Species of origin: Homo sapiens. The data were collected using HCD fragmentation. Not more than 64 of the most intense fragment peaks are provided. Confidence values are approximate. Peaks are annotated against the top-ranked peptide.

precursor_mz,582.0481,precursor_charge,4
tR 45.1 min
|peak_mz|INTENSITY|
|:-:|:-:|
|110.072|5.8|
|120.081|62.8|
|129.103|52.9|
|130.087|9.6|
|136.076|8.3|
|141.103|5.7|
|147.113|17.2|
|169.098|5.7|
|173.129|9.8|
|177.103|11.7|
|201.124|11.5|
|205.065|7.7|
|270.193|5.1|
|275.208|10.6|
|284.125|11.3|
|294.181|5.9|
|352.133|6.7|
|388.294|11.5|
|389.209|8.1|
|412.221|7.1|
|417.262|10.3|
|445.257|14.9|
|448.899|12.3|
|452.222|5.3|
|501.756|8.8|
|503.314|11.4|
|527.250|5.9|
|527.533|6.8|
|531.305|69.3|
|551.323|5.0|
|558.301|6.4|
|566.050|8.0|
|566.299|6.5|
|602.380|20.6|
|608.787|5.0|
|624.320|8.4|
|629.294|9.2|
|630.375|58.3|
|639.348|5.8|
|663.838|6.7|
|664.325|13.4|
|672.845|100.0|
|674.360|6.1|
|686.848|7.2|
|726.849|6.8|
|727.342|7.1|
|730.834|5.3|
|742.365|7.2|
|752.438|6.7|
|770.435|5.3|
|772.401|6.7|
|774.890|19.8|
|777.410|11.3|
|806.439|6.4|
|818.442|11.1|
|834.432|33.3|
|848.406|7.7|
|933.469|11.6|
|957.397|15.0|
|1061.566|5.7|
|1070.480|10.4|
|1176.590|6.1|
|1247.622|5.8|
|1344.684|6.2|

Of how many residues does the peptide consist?
19 residues in total.

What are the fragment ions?
120.08  immonium F
129.10  y1-H2O
130.09  y1-NH3
141.10  int. PA-CO
147.11  y1
169.10  int. PA
205.07  int. M[Oxidation]G
270.19  b2
275.21  y2
284.13  int. PAD
352.13  int. M[Oxidation]GF
388.29  y3
389.21  b6^2+
412.22  int. PADK
417.26  b3
448.90  y11^3+
503.31  a4
527.25  int. PADKD
531.31  b4
566.05  p-CH4SO^4+
566.30  b10-H2O^2+
602.38  a5
624.32  y10^2+
630.38  b5
663.84  y11-H2O^2+
664.33  y11-NH3^2+
672.85  y11^2+
770.44  b7-CH4SO
774.89  y13^2+
777.41  b6
806.44  a7
818.44  y6
834.43  b7
848.41  y14^2+
933.47  y7
1061.57  y8
1176.59  y9
1247.62  y10
1344.68  y11

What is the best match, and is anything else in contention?
RIFNVM[Oxidation]GFPADKDWEDIKK (confidence 99%)

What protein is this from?
Cyclin-dependent kinase 8 (CDK8, P49336), residues 254 to 272.

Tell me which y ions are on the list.
y1, y2, y3, y6, y7, y8, y9, y10, y11, y13 and y14.

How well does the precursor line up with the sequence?
Calculated m/z: 582.0479; error: +0.4 ppm.